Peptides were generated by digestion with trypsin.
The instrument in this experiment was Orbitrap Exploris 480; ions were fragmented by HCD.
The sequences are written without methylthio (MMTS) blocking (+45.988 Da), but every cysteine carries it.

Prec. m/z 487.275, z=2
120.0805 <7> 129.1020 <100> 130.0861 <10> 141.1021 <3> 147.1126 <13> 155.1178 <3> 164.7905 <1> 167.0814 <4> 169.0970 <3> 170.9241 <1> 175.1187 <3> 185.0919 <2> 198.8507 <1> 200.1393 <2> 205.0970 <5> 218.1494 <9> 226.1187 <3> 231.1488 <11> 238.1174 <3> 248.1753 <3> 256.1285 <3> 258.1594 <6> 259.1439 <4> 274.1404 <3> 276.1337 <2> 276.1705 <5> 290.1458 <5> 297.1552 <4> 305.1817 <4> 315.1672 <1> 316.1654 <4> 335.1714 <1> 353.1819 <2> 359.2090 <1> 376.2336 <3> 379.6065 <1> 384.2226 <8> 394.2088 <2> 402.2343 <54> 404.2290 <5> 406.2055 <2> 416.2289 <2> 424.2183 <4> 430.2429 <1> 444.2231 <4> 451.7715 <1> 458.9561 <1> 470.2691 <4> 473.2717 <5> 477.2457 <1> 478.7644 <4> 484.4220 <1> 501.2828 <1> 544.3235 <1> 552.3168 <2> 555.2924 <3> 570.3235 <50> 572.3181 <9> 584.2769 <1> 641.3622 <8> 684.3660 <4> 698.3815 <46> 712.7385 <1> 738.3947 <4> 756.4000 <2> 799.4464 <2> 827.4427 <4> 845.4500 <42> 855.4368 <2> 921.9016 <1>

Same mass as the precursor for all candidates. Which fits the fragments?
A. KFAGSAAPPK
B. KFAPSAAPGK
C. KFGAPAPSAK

Which one? C, KFGAPAPSAK. Matched b and y fragment ions: 7 for A, 5 for B and 15 for C.

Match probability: 99%
Annotated peaks: imm F (120.0805); y1-H2O (129.1020); y1-NH3 (130.0861); AP-CO internal (141.1021); y1 (147.1126); PS-H2O internal (167.0814); AP internal (169.0970); PS internal (185.0919); y2-H2O (200.1393); FG internal (205.0970); y2 (218.1494); GAP internal (226.1187); APS-H2O internal (238.1174); a2 (248.1753); APS internal (256.1285); b2-H2O (258.1594); b2-NH3 (259.1439); FGA internal (276.1337); b2 (276.1705); GAPA internal (297.1552); y3 (305.1817); b3-NH3 (316.1654); PAPS internal (353.1819); a4 (376.2336); y4-H2O (384.2226); y4 (402.2343); b4 (404.2290); PAPSA internal (424.2183); y5 (473.2717); parent-NH3²⁺ (478.7644); b5 (501.2828); a6 (544.3235); y6-H2O (552.3168); b6-NH3 (555.2924); y6 (570.3235); b6 (572.3181); y7 (641.3622); y8 (698.3815); b8-H2O (738.3947); b8 (756.4000); a9 (799.4464); b9 (827.4427); y9 (845.4500)